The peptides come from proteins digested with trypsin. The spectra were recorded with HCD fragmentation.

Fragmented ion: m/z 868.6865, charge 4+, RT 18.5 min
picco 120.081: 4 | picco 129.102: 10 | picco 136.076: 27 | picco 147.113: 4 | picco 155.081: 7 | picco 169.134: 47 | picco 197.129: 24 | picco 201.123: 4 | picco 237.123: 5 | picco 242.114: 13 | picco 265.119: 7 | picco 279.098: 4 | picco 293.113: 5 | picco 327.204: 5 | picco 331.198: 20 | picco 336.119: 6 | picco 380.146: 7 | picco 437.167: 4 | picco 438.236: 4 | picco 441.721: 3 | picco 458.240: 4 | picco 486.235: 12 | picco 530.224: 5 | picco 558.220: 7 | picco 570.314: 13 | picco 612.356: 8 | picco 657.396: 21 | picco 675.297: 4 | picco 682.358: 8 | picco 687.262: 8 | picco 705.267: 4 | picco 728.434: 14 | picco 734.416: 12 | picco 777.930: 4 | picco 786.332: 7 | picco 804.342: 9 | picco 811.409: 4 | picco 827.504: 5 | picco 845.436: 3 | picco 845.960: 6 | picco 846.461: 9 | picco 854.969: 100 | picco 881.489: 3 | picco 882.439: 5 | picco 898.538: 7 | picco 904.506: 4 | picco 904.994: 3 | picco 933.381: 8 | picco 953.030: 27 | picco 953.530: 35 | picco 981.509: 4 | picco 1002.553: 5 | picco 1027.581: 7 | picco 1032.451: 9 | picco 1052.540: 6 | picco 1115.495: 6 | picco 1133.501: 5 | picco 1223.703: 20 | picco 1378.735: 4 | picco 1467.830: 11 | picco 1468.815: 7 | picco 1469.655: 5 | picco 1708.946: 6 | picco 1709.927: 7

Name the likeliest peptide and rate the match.
EEGPYEVEVTYDGVPVPGSPFPVEAVAPTKPSK (confidence 99%)

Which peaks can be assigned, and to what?
120.08 [Imm-F], 129.10 [y1-H2O], 136.08 [Imm-Y], 147.11 [y1], 155.08 [int GP], 169.13 [int VP-CO], 197.13 [int VP], 201.12 [int VT], 237.12 [int TY-CO], 242.11 [int PGS], 265.12 [int TY], 279.10 [int YD], 293.11 [int YE], 327.20 [int PTK], 331.20 [y3], 336.12 [int YDG], 380.15 [int TYD], 437.17 [int TYDG], 438.24 [int PVPGS], 486.24 [int PGSPF], 558.22 [b5-H2O], 570.31 [y17^3], 612.36 [y12^2], 657.40 [y6], 687.26 [b6-H2O], 705.27 [b6], 728.43 [y7], 734.42 [y14^2], 777.93 [y15^2], 786.33 [b7-H2O], 804.34 [b7], 827.50 [y8], 845.96 [y17-H2O^2], 846.46 [y17-NH3^2], 854.97 [y17^2], 898.54 [y9], 904.51 [y18^2], 933.38 [b8], 953.03 [y19^2], 953.53 [y19^2 M+1], 1002.55 [y20^2], 1027.58 [y10], 1032.45 [b9], 1115.50 [b10-H2O], 1133.50 [b10], 1223.70 [y12], 1467.83 [y14], 1708.95 [y17]

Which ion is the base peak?
m/z: 854.969 | Ion: y17^2 | Description: the last 17 residues (PGSPFPVEAVAPTKPSK), charge 2+

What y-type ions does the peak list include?
y1, y3, y6, y7, y8, y9, y10, y12, y14, y15, y17, y18, y19 and y20.

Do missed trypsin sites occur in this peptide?
No.